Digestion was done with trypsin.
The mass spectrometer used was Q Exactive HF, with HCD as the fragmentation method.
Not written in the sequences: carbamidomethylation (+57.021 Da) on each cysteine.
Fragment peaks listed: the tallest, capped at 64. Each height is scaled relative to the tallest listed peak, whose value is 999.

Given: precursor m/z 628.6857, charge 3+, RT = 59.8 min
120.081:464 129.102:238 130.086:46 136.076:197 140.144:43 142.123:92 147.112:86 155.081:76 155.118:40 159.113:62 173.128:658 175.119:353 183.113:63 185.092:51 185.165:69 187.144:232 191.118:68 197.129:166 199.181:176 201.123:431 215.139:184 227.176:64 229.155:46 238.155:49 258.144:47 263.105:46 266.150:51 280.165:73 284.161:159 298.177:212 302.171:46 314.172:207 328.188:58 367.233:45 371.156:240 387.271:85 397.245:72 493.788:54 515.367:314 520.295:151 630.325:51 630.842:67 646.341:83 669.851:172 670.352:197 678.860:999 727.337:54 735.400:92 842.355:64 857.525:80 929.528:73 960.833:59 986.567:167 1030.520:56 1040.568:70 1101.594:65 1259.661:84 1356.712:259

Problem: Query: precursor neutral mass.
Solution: 1883.035 Da = 3 × (m/z − 1.00728).

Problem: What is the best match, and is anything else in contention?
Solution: ITTVIPGTDENIDKLVR
Confidence in the match: confident

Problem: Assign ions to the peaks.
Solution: 155.081 [PG internal], 173.128 [TV-CO internal], 175.119 [y1], 183.113 [TV-H2O internal], 187.144 [a2], 197.129 [b2-H2O], 201.123 [TV internal], 215.139 [b2], 284.161 [TTV-H2O internal], 298.177 [b3-H2O], 302.171 [TTV internal], 367.233 [VIPG internal], 371.156 [PGTD internal], 387.271 [y3], 397.245 [b4-H2O], 493.788 [y8++], 515.367 [y4], 669.851 [y12-H2O++], 670.352 [y12-NH3++], 678.860 [y12++], 735.400 [y13++], 857.525 [y7], 986.567 [y8], 1101.594 [y9], 1259.661 [y11], 1356.712 [y12]